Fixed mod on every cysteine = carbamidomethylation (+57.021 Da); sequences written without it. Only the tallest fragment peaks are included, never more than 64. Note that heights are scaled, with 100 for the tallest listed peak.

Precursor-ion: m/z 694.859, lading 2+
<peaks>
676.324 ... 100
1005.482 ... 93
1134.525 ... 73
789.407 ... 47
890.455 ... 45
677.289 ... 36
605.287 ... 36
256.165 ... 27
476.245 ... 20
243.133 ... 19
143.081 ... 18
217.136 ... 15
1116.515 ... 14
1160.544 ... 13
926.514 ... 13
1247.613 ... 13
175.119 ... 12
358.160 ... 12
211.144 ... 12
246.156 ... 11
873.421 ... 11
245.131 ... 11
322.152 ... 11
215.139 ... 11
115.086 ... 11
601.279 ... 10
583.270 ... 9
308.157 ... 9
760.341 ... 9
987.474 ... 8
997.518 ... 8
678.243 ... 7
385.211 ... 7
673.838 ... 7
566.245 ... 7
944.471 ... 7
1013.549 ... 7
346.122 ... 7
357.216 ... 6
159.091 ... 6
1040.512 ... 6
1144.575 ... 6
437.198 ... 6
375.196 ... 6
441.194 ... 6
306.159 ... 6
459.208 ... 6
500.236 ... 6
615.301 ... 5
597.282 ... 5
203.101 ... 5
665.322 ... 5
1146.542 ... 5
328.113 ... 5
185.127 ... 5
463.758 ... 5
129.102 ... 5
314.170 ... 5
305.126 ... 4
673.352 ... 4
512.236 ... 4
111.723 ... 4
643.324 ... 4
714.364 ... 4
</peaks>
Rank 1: MIMSPVK[+43.0058]NNVGR
Assignment confidence: speculative, 35%
Alternatives: -
Precursor neutral mass: 1387.703 Da
Peaks accounted for:
ion	m/z
y1	175.119
a2	217.136
b2	245.131
b3-H2O	358.160
y8++	463.758
y8	926.514
b8	944.471
y9	1013.549
b9-H2O	1040.512
y10	1144.575

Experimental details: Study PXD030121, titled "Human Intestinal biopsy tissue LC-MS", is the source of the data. This one is from Homo sapiens. Experimental condition: material: colon biopsy tissue; clinical group: severe ulcerative colitis; treatment: none (no infliximab history). Protease used: trypsin. Instrument: Orbitrap Exploris 480; fragmentation: HCD.